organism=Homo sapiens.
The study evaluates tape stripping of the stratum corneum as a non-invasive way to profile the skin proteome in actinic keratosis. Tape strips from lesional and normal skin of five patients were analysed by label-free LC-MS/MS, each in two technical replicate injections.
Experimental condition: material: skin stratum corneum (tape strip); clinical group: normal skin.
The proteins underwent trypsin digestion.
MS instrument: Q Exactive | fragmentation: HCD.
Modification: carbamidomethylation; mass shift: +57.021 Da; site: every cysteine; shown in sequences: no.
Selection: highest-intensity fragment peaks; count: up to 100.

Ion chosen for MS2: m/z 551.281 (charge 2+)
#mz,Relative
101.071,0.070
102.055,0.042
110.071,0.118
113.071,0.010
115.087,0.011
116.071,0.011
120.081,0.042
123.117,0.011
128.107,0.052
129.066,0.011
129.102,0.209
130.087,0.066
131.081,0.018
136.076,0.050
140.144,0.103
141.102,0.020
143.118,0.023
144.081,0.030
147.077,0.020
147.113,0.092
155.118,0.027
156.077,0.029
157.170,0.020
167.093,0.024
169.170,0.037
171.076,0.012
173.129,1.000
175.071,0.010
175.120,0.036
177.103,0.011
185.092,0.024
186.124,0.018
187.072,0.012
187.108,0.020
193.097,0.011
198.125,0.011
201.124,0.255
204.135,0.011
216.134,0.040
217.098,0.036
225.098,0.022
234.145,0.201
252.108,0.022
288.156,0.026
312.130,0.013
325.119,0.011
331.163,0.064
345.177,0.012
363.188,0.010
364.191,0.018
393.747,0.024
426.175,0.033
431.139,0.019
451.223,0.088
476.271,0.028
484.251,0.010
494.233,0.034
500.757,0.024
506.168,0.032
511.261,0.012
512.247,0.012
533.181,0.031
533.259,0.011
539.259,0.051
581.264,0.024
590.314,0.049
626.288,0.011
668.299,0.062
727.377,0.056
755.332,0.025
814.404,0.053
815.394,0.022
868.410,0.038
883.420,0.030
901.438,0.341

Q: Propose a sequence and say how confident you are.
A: TVSSHNLESK [almost certain, 99%]

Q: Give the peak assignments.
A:
ion	m/z
imm(E)	102.055
imm(H)	110.071
y1-H2O	129.102
y1-NH3	130.087
int(SS-CO)	147.077
y1	147.113
a2	173.129
int(SS)	175.071
int(VS)	187.108
b2	201.124
y2-H2O	216.134
int(SH)	225.098
y2	234.145
int(HN)	252.108
b3	288.156
int(SSH)	312.130
y3-H2O	345.177
y3	363.188
y6++	364.191
int(SSHN)	426.175
y8++	451.223
y4	476.271
a5	484.251
b5-H2O	494.233
y9++	500.757
b5	512.247
y5	590.314
b6	626.288
y6	727.377
y7	814.404
b8	868.410
y8-H2O	883.420
y8	901.438

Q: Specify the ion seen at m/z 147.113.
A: The m/z 147.113 peak is y1, meaning the last residue (K), charge 1+.

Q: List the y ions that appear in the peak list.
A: y1, y2, y3, y4, y5, y6, y7, y8 and y9.